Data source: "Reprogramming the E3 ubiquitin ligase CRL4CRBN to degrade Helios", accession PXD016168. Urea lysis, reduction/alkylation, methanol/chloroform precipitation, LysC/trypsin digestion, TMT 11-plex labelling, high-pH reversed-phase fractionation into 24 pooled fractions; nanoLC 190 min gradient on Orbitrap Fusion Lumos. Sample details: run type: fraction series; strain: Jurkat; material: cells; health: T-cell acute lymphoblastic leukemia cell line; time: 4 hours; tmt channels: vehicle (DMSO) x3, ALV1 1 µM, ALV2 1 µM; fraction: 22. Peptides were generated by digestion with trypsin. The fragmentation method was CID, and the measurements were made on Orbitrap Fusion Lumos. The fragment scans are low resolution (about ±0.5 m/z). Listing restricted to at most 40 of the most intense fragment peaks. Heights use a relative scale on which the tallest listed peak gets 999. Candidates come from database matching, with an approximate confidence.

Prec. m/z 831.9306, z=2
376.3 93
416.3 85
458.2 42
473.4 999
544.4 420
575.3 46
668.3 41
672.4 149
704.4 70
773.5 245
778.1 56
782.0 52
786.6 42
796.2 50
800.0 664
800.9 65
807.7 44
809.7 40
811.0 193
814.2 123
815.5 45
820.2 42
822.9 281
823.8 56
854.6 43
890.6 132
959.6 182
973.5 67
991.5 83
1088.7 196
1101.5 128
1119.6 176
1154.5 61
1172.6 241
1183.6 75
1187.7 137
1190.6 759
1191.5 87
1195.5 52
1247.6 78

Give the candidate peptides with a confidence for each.
- DSSSVVEWTQAPK(tmt)	confident, 99%

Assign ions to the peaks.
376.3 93 y1+
416.3 85 ?
458.2 42 b5-H2O+
473.4 999 y2+
544.4 420 y3+
575.3 46 b6+
668.3 41 ?
672.4 149 y4+
704.4 70 b7+
773.5 245 y5+
778.1 56 ?
782.0 52 ?
786.6 42 ?
796.2 50 ?
800.0 664 ?
800.9 65 ?
807.7 44 ?
809.7 40 ?
811.0 193 ?
814.2 123 ?
815.5 45 ?
820.2 42 ?
822.9 281 precursor-H2O++
823.8 56 ?
854.6 43 ?
890.6 132 b8+
959.6 182 y6+
973.5 67 b9-H2O+
991.5 83 b9+
1088.7 196 y7+
1101.5 128 b10-H2O+
1119.6 176 b10+
1154.5 61 ?
1172.6 241 b11-H2O+
1183.6 75 ?
1187.7 137 y8+
1190.6 759 b11+
1191.5 87 b11+ M+1
1195.5 52 ?
1247.6 78 ?